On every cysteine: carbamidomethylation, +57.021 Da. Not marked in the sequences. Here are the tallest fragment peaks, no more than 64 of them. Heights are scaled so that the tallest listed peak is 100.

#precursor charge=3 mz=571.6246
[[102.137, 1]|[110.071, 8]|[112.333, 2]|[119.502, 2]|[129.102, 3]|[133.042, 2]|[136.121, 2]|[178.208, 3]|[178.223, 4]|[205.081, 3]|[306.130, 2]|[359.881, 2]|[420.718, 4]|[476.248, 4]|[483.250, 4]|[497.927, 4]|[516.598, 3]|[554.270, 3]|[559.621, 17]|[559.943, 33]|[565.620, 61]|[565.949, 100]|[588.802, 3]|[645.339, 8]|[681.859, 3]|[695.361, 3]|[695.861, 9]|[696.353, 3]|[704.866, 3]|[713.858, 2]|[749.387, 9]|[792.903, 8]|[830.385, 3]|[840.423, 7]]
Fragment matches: {"y2 +GE": 205.081, "y3 +T": 306.130, "y7": 840.423, "y7^2": 420.718, "y10^2 +AQH": 588.802, "y11^2 +L": 645.339, "y12^2 +H": 713.858, "y12^3": 476.248, "y13^2 +A": 749.387, "y14^2 +S": 792.903, "y12-H2O^2": 704.866, "b12-NH3^2": 695.861, "precursor-H2O^3": 565.620, "precursor-NH3^3": 565.949, "imm(H)": 110.071, "b12-NH3^2 isotope": 696.353}
ID: QSAHLAQHQRIHTGE
Reliability: 0.99
Modified residues: none; Chemical formula: C71H113N27O23; Theoretical neutral mass: 1711.8503 Da; Intensity explained: 72%; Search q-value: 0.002; Neutral mass: 1711.852 Da; Residues the ladder does not order: A6-H8, Q9-H12, G14-E15

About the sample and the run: Experimental condition: run type: standard; material: synthetic tryptic peptide pool. Spectra were recorded on Orbitrap Fusion ETD using HCD fragmentation. The sample consists of synthetic peptides.